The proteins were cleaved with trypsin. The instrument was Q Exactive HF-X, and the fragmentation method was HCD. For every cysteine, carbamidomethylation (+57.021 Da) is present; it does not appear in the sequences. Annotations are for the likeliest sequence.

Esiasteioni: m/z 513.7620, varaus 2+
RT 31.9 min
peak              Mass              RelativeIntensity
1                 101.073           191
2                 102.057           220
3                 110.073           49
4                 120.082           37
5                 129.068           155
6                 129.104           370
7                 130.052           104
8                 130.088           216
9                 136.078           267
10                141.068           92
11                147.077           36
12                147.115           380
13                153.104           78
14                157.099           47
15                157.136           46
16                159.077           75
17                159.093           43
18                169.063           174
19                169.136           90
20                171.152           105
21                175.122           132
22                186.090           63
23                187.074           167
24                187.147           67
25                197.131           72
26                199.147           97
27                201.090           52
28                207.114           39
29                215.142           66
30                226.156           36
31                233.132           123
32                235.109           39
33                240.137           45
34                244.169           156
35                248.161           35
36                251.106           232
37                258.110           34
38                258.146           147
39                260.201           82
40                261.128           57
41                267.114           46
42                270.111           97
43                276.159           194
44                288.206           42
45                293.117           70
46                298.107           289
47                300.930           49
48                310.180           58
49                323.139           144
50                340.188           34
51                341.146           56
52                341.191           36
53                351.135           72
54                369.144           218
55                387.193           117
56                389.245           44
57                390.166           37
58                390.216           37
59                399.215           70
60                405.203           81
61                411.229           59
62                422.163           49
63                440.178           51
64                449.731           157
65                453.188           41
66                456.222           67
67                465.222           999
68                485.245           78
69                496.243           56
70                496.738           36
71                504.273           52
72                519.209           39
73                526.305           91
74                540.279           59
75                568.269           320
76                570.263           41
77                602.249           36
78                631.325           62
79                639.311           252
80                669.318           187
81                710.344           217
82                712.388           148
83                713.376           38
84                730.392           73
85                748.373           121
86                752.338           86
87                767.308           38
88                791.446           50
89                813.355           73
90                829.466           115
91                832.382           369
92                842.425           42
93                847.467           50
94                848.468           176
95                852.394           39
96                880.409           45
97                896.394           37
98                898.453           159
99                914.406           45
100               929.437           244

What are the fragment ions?
147.12: y1, 129.10: y1-H2O, 102.06: immonium E, 130.09: y1-NH3, 101.07: a2, 898.45: y7, 449.73: y7++, 129.07: b2, 712.39: y5, 526.31: y4, 260.20: y2, 485.25: y8++, 186.09: b3, 110.07: immonium H, 880.41: b8, 389.25: y3, 159.09: immonium W

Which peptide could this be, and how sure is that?
  GAGEWHELK - 99%

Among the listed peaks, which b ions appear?
b2, b3 and b8.

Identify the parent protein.
Class I SAM-dependent methyltransferase (RAK27_05880, A0AAW9K0X9, Carnobacterium maltaromaticum), residues 27 to 35.